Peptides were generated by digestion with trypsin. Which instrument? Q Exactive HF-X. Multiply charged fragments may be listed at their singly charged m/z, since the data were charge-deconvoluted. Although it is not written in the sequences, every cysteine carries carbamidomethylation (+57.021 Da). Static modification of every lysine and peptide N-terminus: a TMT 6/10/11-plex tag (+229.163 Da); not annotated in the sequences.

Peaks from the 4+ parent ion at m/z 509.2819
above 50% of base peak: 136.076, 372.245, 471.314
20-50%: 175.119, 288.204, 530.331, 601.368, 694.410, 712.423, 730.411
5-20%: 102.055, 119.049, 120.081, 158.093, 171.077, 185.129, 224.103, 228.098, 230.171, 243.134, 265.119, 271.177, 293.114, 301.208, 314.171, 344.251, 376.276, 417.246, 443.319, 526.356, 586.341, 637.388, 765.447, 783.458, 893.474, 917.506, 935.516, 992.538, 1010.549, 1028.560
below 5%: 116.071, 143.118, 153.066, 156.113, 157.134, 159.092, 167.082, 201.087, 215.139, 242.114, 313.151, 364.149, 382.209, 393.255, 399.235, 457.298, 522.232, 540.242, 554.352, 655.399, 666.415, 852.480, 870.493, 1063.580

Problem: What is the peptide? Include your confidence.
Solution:
1. AAVPSGASTGIYEALELR: firm, 99%

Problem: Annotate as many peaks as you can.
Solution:
- 102.055: imm(E)
- 136.076: imm(Y)
- 157.134: internal AL-CO
- 158.093: y1-NH3
- 175.119: y1
- 185.129: internal AL
- 201.087: internal EA
- 215.139: internal LE-CO
- 224.103: internal PSG-H2O
- 230.171: tag ion
- 242.114: internal PSG
- 243.134: internal LE
- 265.119: internal YE-CO
- 271.177: y2-NH3
- 288.204: y2
- 293.114: internal YE
- 301.208: b1
- 313.151: internal PSGA
- 314.171: internal EAL
- 344.251: a2
- 364.149: internal YEA
- 372.245: b2
- 399.235: y3-H2O
- 417.246: y3
- 443.319: a3
- 471.314: b3
- 530.331: y4
- 601.368: y5
- 637.388: b5-H2O
- 655.399: b5
- 694.410: b6-H2O
- 712.423: b6
- 730.411: y6
- 765.447: b7-H2O
- 783.458: b7
- 852.480: b8-H2O
- 870.493: b8
- 893.474: y7
- 1010.549: b10-H2O
- 1028.560: b10
- 1063.580: y9

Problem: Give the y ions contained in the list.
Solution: y1, y2, y3, y4, y5, y6, y7 and y9.

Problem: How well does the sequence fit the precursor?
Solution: Error in ppm: -0.5 (calculated m/z 509.2822).

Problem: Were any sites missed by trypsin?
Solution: It has none.

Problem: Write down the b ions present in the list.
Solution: b1, b2, b3, b5, b6, b7, b8 and b10.